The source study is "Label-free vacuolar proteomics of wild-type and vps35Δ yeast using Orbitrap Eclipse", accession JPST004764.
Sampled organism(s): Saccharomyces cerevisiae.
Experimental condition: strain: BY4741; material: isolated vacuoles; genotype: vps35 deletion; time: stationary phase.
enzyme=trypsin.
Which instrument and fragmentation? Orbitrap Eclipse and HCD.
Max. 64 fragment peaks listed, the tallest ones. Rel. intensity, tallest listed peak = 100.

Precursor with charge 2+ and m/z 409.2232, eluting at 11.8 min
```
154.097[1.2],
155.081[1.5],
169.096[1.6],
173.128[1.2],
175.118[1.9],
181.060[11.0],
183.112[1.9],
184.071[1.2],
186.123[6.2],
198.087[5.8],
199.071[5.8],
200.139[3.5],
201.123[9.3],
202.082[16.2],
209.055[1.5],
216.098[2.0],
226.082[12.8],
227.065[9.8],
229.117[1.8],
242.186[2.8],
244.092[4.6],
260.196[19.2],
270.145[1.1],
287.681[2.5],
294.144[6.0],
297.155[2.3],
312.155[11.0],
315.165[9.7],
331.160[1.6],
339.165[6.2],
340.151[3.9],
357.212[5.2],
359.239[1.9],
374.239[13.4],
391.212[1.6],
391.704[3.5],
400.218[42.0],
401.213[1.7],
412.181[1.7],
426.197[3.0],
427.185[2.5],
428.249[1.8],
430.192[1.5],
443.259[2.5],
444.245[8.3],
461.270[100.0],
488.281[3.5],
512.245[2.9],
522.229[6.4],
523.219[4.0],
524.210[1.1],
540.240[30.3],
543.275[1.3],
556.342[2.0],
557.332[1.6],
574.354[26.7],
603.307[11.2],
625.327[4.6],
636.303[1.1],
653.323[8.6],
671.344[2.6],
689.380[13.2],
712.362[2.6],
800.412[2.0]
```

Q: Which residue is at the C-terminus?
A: K, lysine.

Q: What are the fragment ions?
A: 461.27 y4+, 400.22 precursor-H2O++, 540.24 b5-H2O+, 574.35 y5+, 260.20 y2+, 202.08 internal SN, 374.24 y3+, 689.38 y6+, 226.08 b2-H2O+, 227.07 b2-NH3+, 315.17 internal ISN, 201.12 internal IS, 653.32 b6-H2O+, 444.25 y4-NH3+, 339.17 b3-H2O+, 357.21 y3-NH3+, 244.09 b2+, 340.15 b3-NH3+, 426.20 b4-H2O+, 242.19 y2-H2O+, 427.19 b4-NH3+, 287.68 y5++, 443.26 y4-H2O+, 297.16 internal ISN-H2O, 216.10 a2+, 556.34 y5-H2O+, 183.11 internal IS-H2O, 229.12 internal DI, 428.25 internal ISNL, 557.33 y5-NH3+, 430.19 internal DISN, 184.07 internal SN-H2O, 173.13 internal IS-CO

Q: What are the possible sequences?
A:
  QDISNLK [0.99]